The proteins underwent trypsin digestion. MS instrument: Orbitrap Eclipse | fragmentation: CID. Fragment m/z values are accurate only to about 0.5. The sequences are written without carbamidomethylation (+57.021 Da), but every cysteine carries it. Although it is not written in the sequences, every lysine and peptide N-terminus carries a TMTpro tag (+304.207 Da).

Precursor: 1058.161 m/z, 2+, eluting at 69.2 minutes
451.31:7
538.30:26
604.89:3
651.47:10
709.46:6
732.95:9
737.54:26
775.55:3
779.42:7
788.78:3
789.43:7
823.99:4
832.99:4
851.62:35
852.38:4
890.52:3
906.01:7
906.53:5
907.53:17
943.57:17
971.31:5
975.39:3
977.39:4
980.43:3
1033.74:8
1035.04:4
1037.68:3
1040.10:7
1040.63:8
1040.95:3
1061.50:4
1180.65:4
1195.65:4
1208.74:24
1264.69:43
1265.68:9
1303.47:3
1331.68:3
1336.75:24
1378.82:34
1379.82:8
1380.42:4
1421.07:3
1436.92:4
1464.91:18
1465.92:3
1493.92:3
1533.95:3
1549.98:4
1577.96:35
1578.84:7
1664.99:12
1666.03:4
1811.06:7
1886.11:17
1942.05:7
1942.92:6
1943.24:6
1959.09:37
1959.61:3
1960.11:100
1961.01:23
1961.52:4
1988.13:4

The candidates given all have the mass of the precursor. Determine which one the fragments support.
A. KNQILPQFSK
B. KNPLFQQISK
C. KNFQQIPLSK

Select B (KNPLFQQISK). b and y ion matches: 11 for A, 19 for B and 13 for C.

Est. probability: 99%
Fragment matches: 451.31 = y1 | 538.30 = y2 | 604.89 = b5(2+) | 651.47 = y3 | 709.46 = a1 | 732.95 = b7(2+) | 737.54 = b1 | 779.42 = y4 | 789.43 = b8(2+) | 832.99 = b9(2+) | 851.62 = b2 | 890.52 = y5-NH3 | 907.53 = y5 | 1033.74 = a4 | 1037.68 = y6-NH3 | 1208.74 = b5 | 1264.69 = y8 | 1265.68 = y8+i | 1336.75 = b6 | 1378.82 = y9 | 1379.82 = y9+i | 1436.92 = a7 | 1464.91 = b7 | 1465.92 = b7+i | 1549.98 = a8 | 1577.96 = b8 | 1578.84 = b8+i | 1664.99 = b9 | 1666.03 = b9+i